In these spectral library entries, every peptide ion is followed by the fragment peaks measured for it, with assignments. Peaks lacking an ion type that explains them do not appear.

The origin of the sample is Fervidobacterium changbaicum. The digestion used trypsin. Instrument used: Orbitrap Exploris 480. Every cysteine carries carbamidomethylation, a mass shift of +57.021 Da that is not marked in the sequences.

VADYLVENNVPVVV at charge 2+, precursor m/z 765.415
136.076 [51] (immonium Y), 143.117 [16] (a2+), 171.113 [27] (b2+), 199.145 [21] (y2-H2O+), 217.155 [100] (y2+), 286.141 [32] (b3+), 296.198 [60] (int. VPV), 358.137 [23] (int. ENN)
413.277 [48] (y4+), 449.209 [14] (b4+), 463.219 [28] (int. ADYL), 562.287 [37] (b5+), 661.359 [24] (b6+), 1001.463 [27] (b9-NH3+), 1018.485 [40] (b9+), 1117.557 [42] (b10+)
Certainty: very strong

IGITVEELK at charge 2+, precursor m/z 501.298
129.102 [24] (y1-H2O+), 130.086 [12] (y1-NH3+), 143.118 [31] (a2+), 147.112 [21] (y1+), 171.112 [48] (b2+), 254.151 [9] (int. GIT-H2O), 260.196 [25] (y2+), 272.162 [10] (int. GIT)
358.160 [11] (int. VEE), 371.230 [17] (y3-H2O+), 372.176 [6] (int. EEL), 389.238 [12] (y3+), 459.207 [15] (int. TVEE), 518.281 [23] (y4+), 617.351 [26] (y5+), 718.396 [82] (y6+)
831.474 [23] (y7+), 870.485 [11] (y8-H2O+), 888.502 [100] (y8+)
Certainty: very strong

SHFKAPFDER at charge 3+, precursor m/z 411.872
120.081 [100] (immonium F), 158.093 [17] (y1-NH3+), 175.119 [100] (y1+), 225.099 [57] (b2+), 304.161 [61] (y2+), 332.160 [30] (y5++), 372.165 [13] (b3+), 419.186 [24] (y3+)
566.255 [34] (y4+), 663.307 [40] (y5+), 734.344 [21] (y6+)
Certainty: very strong

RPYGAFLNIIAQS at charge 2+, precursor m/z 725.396
120.081 [46] (immonium F), 136.076 [26] (immonium Y), 216.098 [28] (y2-H2O+), 217.082 [32] (y2-NH3+), 234.109 [24] (y2+), 305.147 [9] (y3+), 460.241 [35] (b8++), 516.783 [22] (b9++)
692.354 [23] (b6+), 805.434 [17] (b7+), 919.481 [100] (b8+), 1004.562 [34] (a9+), 1032.559 [82] (b9+), 1117.651 [28] (a10+), 1145.641 [49] (b10+), 1216.681 [35] (b11+)
Certainty: very strong